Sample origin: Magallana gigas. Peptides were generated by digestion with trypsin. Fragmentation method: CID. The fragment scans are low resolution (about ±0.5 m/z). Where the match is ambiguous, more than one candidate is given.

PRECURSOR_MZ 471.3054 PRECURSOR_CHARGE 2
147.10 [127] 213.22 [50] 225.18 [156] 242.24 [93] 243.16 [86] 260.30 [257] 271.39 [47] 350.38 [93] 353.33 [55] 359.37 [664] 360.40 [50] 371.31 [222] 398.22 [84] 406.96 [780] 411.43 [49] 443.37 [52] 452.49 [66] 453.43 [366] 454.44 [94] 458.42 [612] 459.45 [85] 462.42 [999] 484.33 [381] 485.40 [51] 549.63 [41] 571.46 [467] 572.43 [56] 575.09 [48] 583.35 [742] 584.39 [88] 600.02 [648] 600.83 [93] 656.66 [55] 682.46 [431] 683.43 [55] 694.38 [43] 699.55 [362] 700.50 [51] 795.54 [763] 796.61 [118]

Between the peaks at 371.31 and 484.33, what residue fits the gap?
The gap comes to 113.02. The residue that fits is leucine or isoleucine (L/I), residue mass 113.08.

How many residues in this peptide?
Its length is 8 residues.

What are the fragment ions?
y1 147.10
b2-H2O 225.18
y2-H2O 242.24
b2 243.16
y2 260.30
y6^2 350.38
b3-H2O 353.33
y3 359.37
y3+i 360.40
b3 371.31
y7^2 406.96
y4 458.42
y4+i 459.45
parent-H2O^2 462.42
b4 484.33
b4+i 485.40
y5 571.46
y5+i 572.43
b5 583.35
b5+i 584.39
b6 682.46
b6+i 683.43
y6 699.55
y6+i 700.50
b7 795.54
b7+i 796.61

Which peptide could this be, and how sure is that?
(ac)-SLQLVVIK - 0.99

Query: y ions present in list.
y1, y2, y3, y4, y5, y6 and y7.

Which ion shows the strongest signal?
m/z 462.42 represents parent-H2O^2, namely the whole peptide after loss of water.

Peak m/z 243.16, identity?
At m/z 243.16: b2, corresponding to the first 2 residues (SL), charge 1+.